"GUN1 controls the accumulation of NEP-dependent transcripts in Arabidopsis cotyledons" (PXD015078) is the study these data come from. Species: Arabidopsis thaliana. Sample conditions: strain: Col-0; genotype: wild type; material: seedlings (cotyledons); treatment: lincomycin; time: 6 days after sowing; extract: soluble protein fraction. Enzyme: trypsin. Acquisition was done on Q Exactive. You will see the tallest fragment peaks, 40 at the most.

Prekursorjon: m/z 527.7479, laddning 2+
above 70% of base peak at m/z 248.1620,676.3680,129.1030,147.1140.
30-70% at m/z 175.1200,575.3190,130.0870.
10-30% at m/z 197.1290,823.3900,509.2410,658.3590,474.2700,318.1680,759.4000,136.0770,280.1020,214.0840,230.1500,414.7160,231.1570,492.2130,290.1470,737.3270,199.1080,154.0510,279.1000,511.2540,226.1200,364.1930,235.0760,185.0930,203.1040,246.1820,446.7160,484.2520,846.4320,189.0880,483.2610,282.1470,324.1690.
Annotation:
- 203.1040: y2-18
- 214.0840: b3-18
- 318.1680: y3
- 446.7160: y8-18^2+
- 474.2700: y4
- 575.3190: y5
- 658.3590: y6-18
- 676.3680: y6
- 737.3270: b7
- 759.4000: y7-64
- 846.4320: y8-64
Candidate peptides: {"GSSM[Oxidation]TTRPTT": "very strong"}
Mods: oxidation on M4; Molecular formula: C40H71N13O18S; Precursor mass error: +4.9 ppm; Share of listed intensity explained: 30%; Measured neutral mass: 1053.481 Da; Residues the ladder does not order: G1-M4, P8-T10